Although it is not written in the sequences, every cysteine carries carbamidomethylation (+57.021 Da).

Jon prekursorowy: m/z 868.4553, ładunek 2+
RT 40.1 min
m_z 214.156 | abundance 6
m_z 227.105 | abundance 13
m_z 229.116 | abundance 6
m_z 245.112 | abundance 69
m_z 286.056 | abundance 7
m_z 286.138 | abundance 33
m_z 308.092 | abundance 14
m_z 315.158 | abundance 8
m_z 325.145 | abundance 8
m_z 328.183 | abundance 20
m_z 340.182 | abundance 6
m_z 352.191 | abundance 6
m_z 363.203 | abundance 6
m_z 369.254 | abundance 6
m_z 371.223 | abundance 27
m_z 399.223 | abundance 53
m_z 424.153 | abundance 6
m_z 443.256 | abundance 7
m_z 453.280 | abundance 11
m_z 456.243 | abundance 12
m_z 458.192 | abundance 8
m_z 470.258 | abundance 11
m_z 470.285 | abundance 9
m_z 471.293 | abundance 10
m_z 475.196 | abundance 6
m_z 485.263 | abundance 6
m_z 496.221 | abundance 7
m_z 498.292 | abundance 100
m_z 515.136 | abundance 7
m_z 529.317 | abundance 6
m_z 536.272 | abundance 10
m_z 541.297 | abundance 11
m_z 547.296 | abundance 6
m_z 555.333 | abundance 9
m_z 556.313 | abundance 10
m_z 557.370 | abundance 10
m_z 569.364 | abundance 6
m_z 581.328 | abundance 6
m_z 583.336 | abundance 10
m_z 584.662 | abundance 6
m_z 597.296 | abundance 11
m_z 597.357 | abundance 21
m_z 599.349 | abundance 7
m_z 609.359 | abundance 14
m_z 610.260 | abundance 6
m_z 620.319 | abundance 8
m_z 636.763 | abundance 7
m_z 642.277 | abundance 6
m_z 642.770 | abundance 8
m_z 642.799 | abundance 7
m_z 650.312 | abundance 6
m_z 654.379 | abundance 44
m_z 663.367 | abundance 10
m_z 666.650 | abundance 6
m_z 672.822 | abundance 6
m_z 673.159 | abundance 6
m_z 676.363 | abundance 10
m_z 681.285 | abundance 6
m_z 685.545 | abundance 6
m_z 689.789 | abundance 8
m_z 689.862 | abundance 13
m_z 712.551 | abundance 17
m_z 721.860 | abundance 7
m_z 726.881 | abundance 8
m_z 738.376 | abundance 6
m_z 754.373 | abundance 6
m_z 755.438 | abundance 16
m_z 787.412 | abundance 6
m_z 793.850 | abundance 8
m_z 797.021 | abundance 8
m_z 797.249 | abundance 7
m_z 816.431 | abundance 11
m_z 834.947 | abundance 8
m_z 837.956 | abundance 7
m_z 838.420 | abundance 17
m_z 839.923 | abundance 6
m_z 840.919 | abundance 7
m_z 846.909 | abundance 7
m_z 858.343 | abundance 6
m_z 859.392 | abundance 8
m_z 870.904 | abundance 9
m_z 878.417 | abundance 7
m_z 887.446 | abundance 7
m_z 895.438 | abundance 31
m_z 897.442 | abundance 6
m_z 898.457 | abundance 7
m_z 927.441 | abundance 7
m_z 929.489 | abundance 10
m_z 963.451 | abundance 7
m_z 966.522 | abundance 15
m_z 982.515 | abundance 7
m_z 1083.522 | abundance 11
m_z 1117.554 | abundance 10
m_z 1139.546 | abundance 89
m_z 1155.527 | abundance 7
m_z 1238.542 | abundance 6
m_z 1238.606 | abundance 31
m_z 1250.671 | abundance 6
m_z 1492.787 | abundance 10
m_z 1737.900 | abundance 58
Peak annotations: 227.11: y2-H2O; 245.11: y2; 286.14: b3; 328.18: internal-VDL; 340.18: y3-H2O; 399.22: b4; 498.29: b5; 569.36: a6; 597.36: b6; 654.38: b7; 689.86: b13(2+); 1139.55: y10; 1238.61: y11
Match: AVDLVVGPQAYHQLPE
Estimated probability: 0.99
Other possibilities: none close
Mods: none; Elemental formula: C79H122N20O24; Precursor error: +1.1 ppm; Explained intensity: 38%; Bonds covered: 7 of 15; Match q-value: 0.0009; Neutral mass: 1734.896 Da; Termini: one end was not made by the enzyme; Order not shown by the fragments: A1-D3, P8-Q13, P15-E16

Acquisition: Sample source (organism): Caulobacter vibrioides NA1000. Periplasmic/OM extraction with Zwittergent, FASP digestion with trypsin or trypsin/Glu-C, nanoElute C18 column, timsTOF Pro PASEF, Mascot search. The sample: strain: NA1000; medium: PYE. The proteins were cleaved with trypsin. Mass spectrometer used: timsTOF Pro.